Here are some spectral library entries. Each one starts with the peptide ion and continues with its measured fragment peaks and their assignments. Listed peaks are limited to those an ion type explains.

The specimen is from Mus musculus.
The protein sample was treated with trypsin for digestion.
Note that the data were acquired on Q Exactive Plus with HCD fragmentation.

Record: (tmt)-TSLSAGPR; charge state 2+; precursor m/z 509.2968
```text
158.092 / 125 y1-NH3
175.119 / 622 y1
230.169 / 999 intact tag
255.144 / 760 y2-NH3
272.171 / 117 y2
303.222 / 140 a1
312.166 / 517 y3-NH3
331.217 / 167 b1
531.332 / 164 b3
618.363 / 344 b4
687.375 / 314 y7
689.399 / 172 b5
746.420 / 196 b6
```
Certainty: firm

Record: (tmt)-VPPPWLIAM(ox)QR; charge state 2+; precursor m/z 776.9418
```text
159.091 / 37 immonium W
175.118 / 75 y1
230.169 / 999 intact tag
286.151 / 32 y2-NH3
301.242 / 560 a1
303.176 / 39 y2
329.237 / 583 b1
397.222 / 62 PWL internal
426.290 / 19 b2
457.249 / 16 y4-CH4SO
478.243 / 39 PPPW internal
483.778 / 15 y8-CH4SO 2+
494.273 / 39 PPWL internal
515.777 / 19 y8 2+
521.245 / 17 y4
532.304 / 199 y9-CH4SO 2+
564.302 / 153 y9 2+
570.335 / 41 y5-CH4SO
580.831 / 93 y10-CH4SO 2+
591.325 / 53 PPPWL internal
612.826 / 39 y10 2+
634.331 / 35 y5
683.415 / 54 y6-CH4SO
704.407 / 18 PPPWLI internal
744.943 / 99 p-CH4SO 2+
745.447 / 103 p-CH4SO 2+ 13C
966.543 / 110 y8-CH4SO
1030.535 / 37 y8
1063.594 / 50 y9-CH4SO
1160.652 / 465 y10-CH4SO
1224.647 / 69 y10
```
Certainty: firm

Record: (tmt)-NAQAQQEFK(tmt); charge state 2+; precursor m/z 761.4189
```text
230.170 / 999 intact tag
316.218 / 103 a1
344.212 / 366 b1
376.275 / 288 y1
387.254 / 118 a2
415.249 / 358 b2
515.313 / 80 a3
523.343 / 241 y2
543.307 / 299 b3
614.344 / 133 b4
652.384 / 118 y3
742.403 / 187 b5
752.910 / 256 p-NH3 2+
780.442 / 97 y4
870.460 / 93 b6
979.537 / 108 y6
999.499 / 100 b7
1107.595 / 63 y7
1146.568 / 55 b8
```
Certainty: firm